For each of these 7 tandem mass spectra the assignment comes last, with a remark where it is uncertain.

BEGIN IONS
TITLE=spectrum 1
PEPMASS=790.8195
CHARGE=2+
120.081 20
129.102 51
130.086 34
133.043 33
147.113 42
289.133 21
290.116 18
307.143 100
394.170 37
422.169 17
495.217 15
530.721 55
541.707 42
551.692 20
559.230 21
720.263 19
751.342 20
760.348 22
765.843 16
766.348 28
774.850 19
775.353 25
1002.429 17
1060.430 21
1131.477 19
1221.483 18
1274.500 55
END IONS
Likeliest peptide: GSNTC[Carbamidomethyl]ELVFEDC[Carbamidomethyl]K and a sodium ion in place of a proton (+21.982 Da), position not fixed by the fragments (0.40)
Annotation: 120.081 is imm F, 129.102 is y1-H2O, 130.086 is y1-NH3, 133.043 is imm C(cam), 147.113 is y1, 289.133 is y2-H2O, 290.116 is y2-NH3, 307.143 is y2, 422.169 is y3, 720.263 is y5, 1221.483 is y9, 1274.500 is b11

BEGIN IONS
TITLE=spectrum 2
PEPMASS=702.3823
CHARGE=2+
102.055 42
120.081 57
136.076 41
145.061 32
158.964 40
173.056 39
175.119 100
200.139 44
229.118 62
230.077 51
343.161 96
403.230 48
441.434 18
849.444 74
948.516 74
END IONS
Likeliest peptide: LDNLVAIFDIN[Deamidated]R (0.98)
Precursor error: +3.1 ppm
Annotation: 120.081 is imm F, 175.119 is y1, 229.118 is b2, 230.077 is internal DN, 343.161 is b3, 403.230 is y3, 849.444 is y7, 948.516 is y8

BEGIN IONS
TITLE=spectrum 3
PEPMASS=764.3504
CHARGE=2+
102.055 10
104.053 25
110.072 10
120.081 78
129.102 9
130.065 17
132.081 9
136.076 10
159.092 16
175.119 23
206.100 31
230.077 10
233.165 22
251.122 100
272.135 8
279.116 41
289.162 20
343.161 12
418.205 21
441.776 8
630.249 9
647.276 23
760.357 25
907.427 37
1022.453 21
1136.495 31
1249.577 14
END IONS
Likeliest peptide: MFLNDFLNDQ[Deamidated]NR (0.95)
Precursor error: +2.5 ppm
Annotation: 104.053 is imm M, 120.081 is imm F, 175.119 is y1, 230.077 is internal ND, 251.122 is a2, 272.135 is y2-NH3, 279.116 is b2, 289.162 is y2, 343.161 is internal LND, 418.205 is y3, 630.249 is y5-NH3, 647.276 is y5, 760.357 is y6, 907.427 is y7, 1022.453 is y8, 1136.495 is y9, 1249.577 is y10

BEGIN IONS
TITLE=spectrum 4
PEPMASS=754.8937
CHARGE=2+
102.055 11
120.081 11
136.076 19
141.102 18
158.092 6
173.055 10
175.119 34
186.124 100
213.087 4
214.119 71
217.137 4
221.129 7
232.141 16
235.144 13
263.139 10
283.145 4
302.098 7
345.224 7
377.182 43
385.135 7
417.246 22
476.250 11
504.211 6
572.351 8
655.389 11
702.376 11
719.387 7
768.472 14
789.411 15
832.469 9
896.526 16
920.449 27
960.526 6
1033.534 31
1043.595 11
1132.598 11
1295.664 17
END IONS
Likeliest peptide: [Carbamidomethyl]-GVYVLMSGLDLER (0.70)
Annotation: 102.055 is imm E, 136.076 is imm Y, 158.092 is y1-NH3, 175.119 is y1, 186.124 is a2, 214.119 is b2, 235.144 is internal VY-CO, 263.139 is internal VY, 377.182 is b3, 417.246 is y3, 476.250 is b4, 702.376 is y6, 789.411 is y7, 920.449 is y8, 1033.534 is y9, 1132.598 is y10, 1295.664 is y11

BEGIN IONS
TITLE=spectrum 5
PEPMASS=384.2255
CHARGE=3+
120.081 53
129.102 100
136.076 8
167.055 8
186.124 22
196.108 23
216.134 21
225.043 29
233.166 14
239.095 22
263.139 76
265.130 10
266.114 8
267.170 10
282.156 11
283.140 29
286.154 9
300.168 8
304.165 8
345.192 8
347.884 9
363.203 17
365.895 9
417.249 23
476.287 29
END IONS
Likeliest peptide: SKFLINGKPF (0.80)
Annotation: 120.081 is imm F, 216.134 is b2, 263.139 is y2, 300.168 is internal NGK, 345.192 is b3-H2O, 363.203 is b3, 476.287 is b4

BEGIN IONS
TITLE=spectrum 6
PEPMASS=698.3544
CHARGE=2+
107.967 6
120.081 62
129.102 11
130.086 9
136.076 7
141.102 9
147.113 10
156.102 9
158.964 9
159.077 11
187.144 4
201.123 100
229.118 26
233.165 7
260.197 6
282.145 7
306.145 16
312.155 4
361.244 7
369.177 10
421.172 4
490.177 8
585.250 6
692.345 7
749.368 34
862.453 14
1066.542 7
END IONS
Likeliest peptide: DITGFLGSEDTIK (0.99)
Precursor error: +0.9 ppm
Annotation: 120.081 is imm F, 129.102 is y1-H2O, 130.086 is y1-NH3, 147.113 is y1, 159.077 is internal TG, 201.123 is a2, 229.118 is b2, 260.197 is y2, 306.145 is internal TGF, 312.155 is b3-H2O, 361.244 is y3, 369.177 is b4-H2O, 692.345 is y6, 749.368 is y7, 862.453 is y8, 1066.542 is y10

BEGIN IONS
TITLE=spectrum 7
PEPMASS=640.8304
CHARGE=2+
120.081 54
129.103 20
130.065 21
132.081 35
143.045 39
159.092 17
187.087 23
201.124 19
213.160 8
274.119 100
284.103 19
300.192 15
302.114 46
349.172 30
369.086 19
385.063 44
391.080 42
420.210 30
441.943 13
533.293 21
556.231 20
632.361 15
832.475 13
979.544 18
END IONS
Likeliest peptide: DWFSIVLASDK (0.99)
Precursor error: +1.1 ppm
Annotation: 120.081 is imm F, 129.103 is y1-H2O, 159.092 is imm W, 201.124 is internal SI, 213.160 is internal IV, 274.119 is a2, 284.103 is b2-H2O, 300.192 is internal SIV, 302.114 is b2, 349.172 is y3, 420.210 is y4, 533.293 is y5, 632.361 is y6, 832.475 is y8, 979.544 is y9

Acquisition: Biological source: Rattus norvegicus. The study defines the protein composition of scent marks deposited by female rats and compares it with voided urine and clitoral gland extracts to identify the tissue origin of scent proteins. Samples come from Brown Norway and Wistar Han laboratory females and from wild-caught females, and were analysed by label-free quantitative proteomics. Proteolytic enzyme: trypsin.